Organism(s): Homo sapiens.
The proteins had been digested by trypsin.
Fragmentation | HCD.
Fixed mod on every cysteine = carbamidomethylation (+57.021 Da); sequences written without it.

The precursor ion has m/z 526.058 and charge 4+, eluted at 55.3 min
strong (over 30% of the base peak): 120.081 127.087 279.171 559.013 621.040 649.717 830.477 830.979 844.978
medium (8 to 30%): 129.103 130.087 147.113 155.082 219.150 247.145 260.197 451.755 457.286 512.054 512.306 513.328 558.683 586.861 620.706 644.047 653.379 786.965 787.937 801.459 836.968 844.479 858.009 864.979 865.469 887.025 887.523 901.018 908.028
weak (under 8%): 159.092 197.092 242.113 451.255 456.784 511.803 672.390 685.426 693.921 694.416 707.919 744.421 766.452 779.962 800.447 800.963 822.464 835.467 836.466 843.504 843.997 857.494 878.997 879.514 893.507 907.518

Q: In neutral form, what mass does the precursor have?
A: The m/z less the proton mass (1.00728), all multiplied by 4, is 2100.203 Da.

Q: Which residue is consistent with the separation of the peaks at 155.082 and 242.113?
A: The separation is 87.031, consistent with serine (S) at residue mass 87.032.

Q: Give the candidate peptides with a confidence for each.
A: GPSWVRFVFLARPTGGILK
Confidence in the match: very strong

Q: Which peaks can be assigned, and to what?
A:
120.081 → Imm-F
127.087 → a2
129.103 → y1-H2O
130.087 → y1-NH3
147.113 → y1
155.082 → b2
159.092 → Imm-W
242.113 → b3
260.197 → y2
456.784 → y9²⁺
511.803 → y18⁴⁺
513.328 → y10²⁺
558.683 → y15³⁺
559.013 → y15³⁺+i
586.861 → y11²⁺
620.706 → y16³⁺
621.040 → y16³⁺+i
649.717 → y17³⁺
685.426 → y7
836.466 → b15²⁺
836.968 → b15²⁺+i
864.979 → b16²⁺